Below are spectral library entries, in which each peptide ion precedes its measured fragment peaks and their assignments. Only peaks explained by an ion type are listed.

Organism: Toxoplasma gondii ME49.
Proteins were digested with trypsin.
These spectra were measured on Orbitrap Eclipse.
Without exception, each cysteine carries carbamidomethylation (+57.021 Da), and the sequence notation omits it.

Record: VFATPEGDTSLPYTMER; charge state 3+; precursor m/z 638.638
796.368  100 (y_6)
699.315  21 (y_5)
398.687  20 (y_6^2)
536.250  15 (y_4)
219.149  13 (a_2)
201.123  12 (internal SL)
247.144  11 (b_2)
120.080  10 (immonium F)
175.118  8 (y_1)
987.445  7 (b_10-18)
996.482  7 (y_8)
136.075  6 (immonium Y)
183.113  5 (internal SL-18)
500.198  5 (internal PEGDT)
1097.534  5 (y_9)
318.183  5 (b_3)
284.123  4 (internal PEG)
How sure: 99%

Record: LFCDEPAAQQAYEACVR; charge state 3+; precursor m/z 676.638
797.365  100 (y_6)
868.401  94 (y_7)
634.300  66 (y_5)
996.461  51 (y_8)
505.255  51 (y_4)
136.075  42 (immonium Y)
665.260  32 (b_5)
833.350  29 (b_7)
233.165  28 (a_2)
175.119  27 (y_1)
120.081  23 (immonium F)
904.396  18 (b_8)
276.063  17 (internal CD)
368.196  16 (internal PAAQ)
200.103  16 (internal AQ)
405.108  15 (internal CDE)
1124.514  13 (y_9)
257.126  12 (internal QQ)
261.160  12 (b_2)
434.222  10 (y_3)
257.158  10 (y_2-17)
133.043  9 (immonium C(cam))
553.756  9 (y_9-18^2)
489.725  9 (y_8-18^2)
293.113  9 (internal YE)
How sure: 99%

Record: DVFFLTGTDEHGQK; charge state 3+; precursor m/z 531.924
187.107  100 (a_2)
120.080  86 (immonium F)
972.440  64 (y_9)
871.391  63 (y_8)
267.149  53 (internal FF-28)
295.145  34 (internal FF)
215.103  33 (b_2)
486.723  26 (y_9^2)
1085.524  26 (y_10)
129.102  21 (y_1-18)
543.261  19 (y_10^2)
713.322  19 (y_6)
362.171  15 (b_3)
147.112  15 (y_1)
436.199  14 (y_8^2)
690.331  14 (y_12^2)
477.718  14 (y_9-18^2)
215.138  12 (internal LT)
954.429  11 (y_9-18)
187.144  10 (internal LT-28)
598.297  9 (y_5)
469.255  9 (y_4)
853.374  9 (y_8-18)
616.805  8 (y_11^2)
607.798  8 (y_11-18^2)
How sure: 99%

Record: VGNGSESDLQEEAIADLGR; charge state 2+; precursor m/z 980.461
1416.699  100 (y_13)
345.225  99 (y_3)
1101.555  90 (y_10)
973.498  80 (y_9)
1214.639  80 (y_11)
531.290  66 (y_5)
1329.664  61 (y_12)
844.453  57 (y_8)
715.410  49 (y_7)
175.119  45 (y_1)
1545.743  39 (y_14)
644.374  33 (y_6)
460.253  30 (y_4)
1084.532  25 (y_10-17)
1632.771  23 (y_15)
232.141  21 (y_2)
1689.790  21 (y_16)
1083.548  20 (y_10-18)
1398.698  17 (y_13-18)
1527.742  17 (y_14-18)
129.102  16 (a_2)
746.297  11 (b_8)
How sure: 90%